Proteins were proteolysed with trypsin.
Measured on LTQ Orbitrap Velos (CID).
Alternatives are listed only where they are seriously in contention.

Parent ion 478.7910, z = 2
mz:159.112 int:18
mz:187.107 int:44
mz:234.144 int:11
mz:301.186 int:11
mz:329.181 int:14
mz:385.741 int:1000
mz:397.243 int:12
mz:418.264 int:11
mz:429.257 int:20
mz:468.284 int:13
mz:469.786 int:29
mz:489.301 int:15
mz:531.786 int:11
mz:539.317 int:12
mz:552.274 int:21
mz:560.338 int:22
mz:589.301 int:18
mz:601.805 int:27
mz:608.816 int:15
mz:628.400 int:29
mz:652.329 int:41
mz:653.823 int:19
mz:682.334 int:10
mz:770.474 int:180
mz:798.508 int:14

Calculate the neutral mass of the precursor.
By the relation M = (m/z − 1.00728) × 2, M is 955.567 Da.

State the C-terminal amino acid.
K = lysine.

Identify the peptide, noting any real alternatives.
VSPIAAALSK, 99%

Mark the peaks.
385.74 y8^2+, 770.47 y8, 187.11 b2, 469.79 precursor-H2O^2+, 560.34 y6, 429.26 y9^2+, 159.11 a2, 489.30 y5, 468.28 b5, 397.24 b4, 539.32 b6, 418.26 y4, 234.14 y2